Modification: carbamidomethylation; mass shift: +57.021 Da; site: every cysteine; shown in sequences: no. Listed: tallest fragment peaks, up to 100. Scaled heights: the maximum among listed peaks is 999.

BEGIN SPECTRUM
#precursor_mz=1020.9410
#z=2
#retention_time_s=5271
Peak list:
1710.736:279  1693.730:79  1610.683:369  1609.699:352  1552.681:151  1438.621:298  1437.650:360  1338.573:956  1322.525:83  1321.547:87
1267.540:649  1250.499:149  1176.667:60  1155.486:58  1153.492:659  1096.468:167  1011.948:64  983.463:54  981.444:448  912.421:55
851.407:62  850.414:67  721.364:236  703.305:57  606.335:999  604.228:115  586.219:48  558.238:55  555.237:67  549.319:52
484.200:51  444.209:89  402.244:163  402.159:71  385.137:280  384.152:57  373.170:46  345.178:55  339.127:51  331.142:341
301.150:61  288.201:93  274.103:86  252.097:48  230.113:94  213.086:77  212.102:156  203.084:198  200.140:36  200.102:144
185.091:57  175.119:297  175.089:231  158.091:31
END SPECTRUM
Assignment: MAQTGDVANGDMEDGFNIR (secure)
Mods: none
Error: -0.1 ppm
Source protein: Peptidyl-prolyl cis-trans isomerase (SPO2234, Q5LR95)
Residues: 58-76
Taxon: Ruegeria pomeroyi
Residues whose order the peaks leave open: M1-A2
Marked peaks: 158.091 y_1-17 | 175.089 a_2 | 175.119 y_1 | 200.102 internal AQ | 203.084 b_2 | 212.102 internal QT-18 | 230.113 internal QT | 274.103 internal TGD | 288.201 y_2 | 301.150 internal AQT | 331.142 b_3 | 373.170 internal TGDV | 402.159 internal QTGD | 402.244 y_3 | 549.319 y_4 | 586.219 b_6-18 | 604.228 b_6 | 606.335 y_5 | 703.305 b_7 | 721.364 y_6 | 850.414 y_7 | 981.444 y_8 | 1011.948 parent-18(2+) | 1096.468 y_9 | 1153.492 y_10 | 1250.499 y_11-17 | 1267.540 y_11 | 1321.547 y_12-17 | 1338.573 y_12 | 1437.650 y_13 | 1552.681 y_14 | 1609.699 y_15 | 1693.730 y_16-17 | 1710.736 y_16

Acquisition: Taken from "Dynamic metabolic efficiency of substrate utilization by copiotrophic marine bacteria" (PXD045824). Organisms in this study: Alteromonas macleodii and Ruegeria pomeroyi DSS-3. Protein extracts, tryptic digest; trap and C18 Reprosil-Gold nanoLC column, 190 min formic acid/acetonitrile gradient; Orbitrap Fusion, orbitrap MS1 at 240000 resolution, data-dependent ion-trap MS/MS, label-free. Enzyme used for proteolysis: trypsin. Instrument for these spectra: Orbitrap Fusion.